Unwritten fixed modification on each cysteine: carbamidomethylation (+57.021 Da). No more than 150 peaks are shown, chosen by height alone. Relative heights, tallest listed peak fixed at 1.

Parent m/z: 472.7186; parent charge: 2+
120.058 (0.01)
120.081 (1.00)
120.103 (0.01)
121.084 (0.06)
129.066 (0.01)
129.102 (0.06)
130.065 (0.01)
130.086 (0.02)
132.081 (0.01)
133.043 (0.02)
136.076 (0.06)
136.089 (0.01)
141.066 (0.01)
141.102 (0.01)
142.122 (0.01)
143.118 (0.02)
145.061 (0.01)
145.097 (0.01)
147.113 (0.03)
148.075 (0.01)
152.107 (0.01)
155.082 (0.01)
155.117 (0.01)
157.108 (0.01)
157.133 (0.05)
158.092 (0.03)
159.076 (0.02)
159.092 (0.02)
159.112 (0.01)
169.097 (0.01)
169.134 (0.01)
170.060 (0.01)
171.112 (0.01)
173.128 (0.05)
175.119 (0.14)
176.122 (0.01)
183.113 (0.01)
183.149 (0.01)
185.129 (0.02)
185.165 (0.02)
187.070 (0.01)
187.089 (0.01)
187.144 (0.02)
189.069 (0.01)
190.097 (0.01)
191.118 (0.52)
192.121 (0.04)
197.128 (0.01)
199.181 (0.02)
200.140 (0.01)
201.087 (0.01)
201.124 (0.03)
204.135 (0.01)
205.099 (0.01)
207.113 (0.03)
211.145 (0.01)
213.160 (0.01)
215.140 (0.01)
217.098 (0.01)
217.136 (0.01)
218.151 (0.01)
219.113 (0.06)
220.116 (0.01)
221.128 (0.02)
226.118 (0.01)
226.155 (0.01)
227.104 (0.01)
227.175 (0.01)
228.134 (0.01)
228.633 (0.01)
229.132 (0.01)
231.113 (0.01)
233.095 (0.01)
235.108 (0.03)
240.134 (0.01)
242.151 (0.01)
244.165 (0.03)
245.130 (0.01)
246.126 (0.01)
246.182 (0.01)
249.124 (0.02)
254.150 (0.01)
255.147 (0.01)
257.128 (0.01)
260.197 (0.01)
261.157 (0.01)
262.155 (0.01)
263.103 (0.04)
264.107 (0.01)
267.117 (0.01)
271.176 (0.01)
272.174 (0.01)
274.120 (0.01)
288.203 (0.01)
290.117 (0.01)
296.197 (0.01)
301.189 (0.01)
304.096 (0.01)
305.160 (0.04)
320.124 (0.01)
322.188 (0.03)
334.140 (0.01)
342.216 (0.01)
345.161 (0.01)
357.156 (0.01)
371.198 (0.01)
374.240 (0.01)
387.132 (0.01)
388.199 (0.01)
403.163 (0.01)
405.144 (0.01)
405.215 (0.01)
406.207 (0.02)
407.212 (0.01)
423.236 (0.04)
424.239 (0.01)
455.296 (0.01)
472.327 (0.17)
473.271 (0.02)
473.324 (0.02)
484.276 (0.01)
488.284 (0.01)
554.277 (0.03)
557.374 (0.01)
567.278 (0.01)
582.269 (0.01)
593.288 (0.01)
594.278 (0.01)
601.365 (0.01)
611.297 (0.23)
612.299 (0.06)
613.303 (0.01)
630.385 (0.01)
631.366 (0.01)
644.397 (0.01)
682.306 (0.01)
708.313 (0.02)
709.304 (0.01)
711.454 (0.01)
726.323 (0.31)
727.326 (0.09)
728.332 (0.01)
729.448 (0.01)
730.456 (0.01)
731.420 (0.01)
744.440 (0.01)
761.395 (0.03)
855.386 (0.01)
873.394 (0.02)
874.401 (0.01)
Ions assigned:
175.119: y1 +R
322.188: y2 +F
423.236: y3 +T
554.277: y4 +M
611.297: y5 +G
726.323: y6 +D
873.394: y7 +F
219.113: b2 +AF
334.140: b3 +D
157.108: y1-H2O
158.092: y1-NH3
305.160: y2-NH3
406.207: y3-NH3
593.288: y5-H2O
708.313: y6-H2O
709.304: y6-NH3
855.386: y7-H2O
191.118: a2
189.069: internal-GM
205.099: internal-MT-CO
221.128: internal-TF-CO
231.113: internal-TF-H2O
233.095: internal-MT
235.108: internal-FD-CO
249.124: internal-TF
263.103: internal-FD
290.117: internal-GMT
304.096: internal-DGM
320.124: internal-FDG
405.144: internal-DGMT
120.081: imm(F)
121.084: imm(F) isotope
176.122: y1 isotope
192.121: a2 isotope
220.116: b2 isotope
264.107: internal-FD isotope
407.212: y3-NH3 isotope
424.239: y3 isotope
612.299: y5 isotope
613.303: y5 2nd isotope
727.326: y6 isotope
728.332: y6 2nd isotope
874.401: y7 isotope
Possible sequences:
1) AFDGMTFR: 99%
PTMs: none | Formula: C42H61N11O12S | Calculated mass: 943.4222 Da | Mass error: +0.5 ppm | Bonds covered: 7 of 7 | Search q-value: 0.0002 | Order not shown by the fragments: none

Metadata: Protease: trypsin. Fragment spectra were generated by HCD and measured on Q Exactive HF.